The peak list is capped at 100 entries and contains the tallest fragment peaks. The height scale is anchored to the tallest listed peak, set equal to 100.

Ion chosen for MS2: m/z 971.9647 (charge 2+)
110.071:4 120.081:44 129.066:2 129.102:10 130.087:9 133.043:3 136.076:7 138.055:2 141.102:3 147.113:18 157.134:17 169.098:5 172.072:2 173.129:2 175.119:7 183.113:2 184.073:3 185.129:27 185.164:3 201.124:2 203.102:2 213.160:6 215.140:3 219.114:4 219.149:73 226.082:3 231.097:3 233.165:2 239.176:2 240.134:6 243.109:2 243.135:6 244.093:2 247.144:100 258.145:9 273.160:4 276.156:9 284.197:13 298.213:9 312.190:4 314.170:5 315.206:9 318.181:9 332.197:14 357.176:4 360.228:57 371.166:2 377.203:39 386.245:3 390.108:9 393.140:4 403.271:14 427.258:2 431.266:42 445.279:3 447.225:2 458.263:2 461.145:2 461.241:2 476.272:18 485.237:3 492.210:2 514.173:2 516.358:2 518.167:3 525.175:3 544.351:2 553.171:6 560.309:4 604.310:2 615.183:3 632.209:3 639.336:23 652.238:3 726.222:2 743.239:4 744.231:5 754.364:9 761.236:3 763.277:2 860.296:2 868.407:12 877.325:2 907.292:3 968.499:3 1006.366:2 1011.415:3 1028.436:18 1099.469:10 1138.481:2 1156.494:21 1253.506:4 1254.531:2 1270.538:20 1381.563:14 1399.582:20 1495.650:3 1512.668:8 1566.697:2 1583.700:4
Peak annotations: y1 +K = 147.113; y2 +E = 276.156; y3 +T = 377.203; y4 +V = 476.272; y5 +Y = 639.336; y6 +D = 754.364; y7 +N = 868.407; y8 +C[Carbamidomethyl] = 1028.436; y9 +A = 1099.469; y10 +G = 1156.494; y11 +N = 1270.538; y12 +E = 1399.582; y13 +I = 1512.668; y14 +A = 1583.700; b2 +FV = 247.144; b3 +I = 360.228; b4 +A = 431.266; b5 +I = 544.351; y1-H2O = 129.102; y1-NH3 = 130.087; y2-H2O = 258.145; y4-H2O = 458.263; y8-NH3 = 1011.415; y10-H2O = 1138.481; y11-NH3 = 1253.506; y12-H2O = 1381.563; y13-NH3 = 1495.650; a2 = 219.149; a4 = 403.271; a5 = 516.358; GA internal = 129.066; IA-CO internal = 157.134; NG internal = 172.072; VT-CO internal = 173.129; VT-H2O internal = 183.113; IA internal = 185.129; VI-CO internal = 185.164; VT internal = 201.124; TE-CO internal = 203.102; VI internal = 213.160; IE-CO internal = 215.140; EN-H2O internal = 226.082; TE internal = 231.097; NGA internal = 243.109; IE internal = 243.135; EN internal = 244.093; VIA internal = 284.197; IAI internal = 298.213; AIE internal = 314.170; IEN internal = 357.176; C[Carbamidomethyl]ND internal = 390.108; NDY internal = 393.140; IAIE internal = 427.258; AC[Carbamidomethyl]ND internal = 461.145; NDYV internal = 492.210; C[Carbamidomethyl]NDY internal = 553.171; immonium F = 120.081; immonium C(cam) = 133.043; immonium Y = 136.076
Candidate: FVIAIENGAC[Carbamidomethyl]NDYVTEK
Conf.: high, 99%
Monoisotopic mass: 1941.9142 Da
Bonds covered: 15 of 16
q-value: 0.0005
Observed mass: 1941.915 Da
Residues whose order the peaks leave open: F1-V2

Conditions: Organisms in this study: Spodoptera frugiperda and Trichoplusia ni. Sample conditions: strain: Sf21; material: cells; extract: tryptic peptides, high pH reversed-phase prefractionated; method: MaxQuant Andromeda peak list, HCD FTMS. Peptides were generated by digestion with trypsin. The peak lists were processed by MaxQuant, which moves fragments of known charge to their 1+ m/z.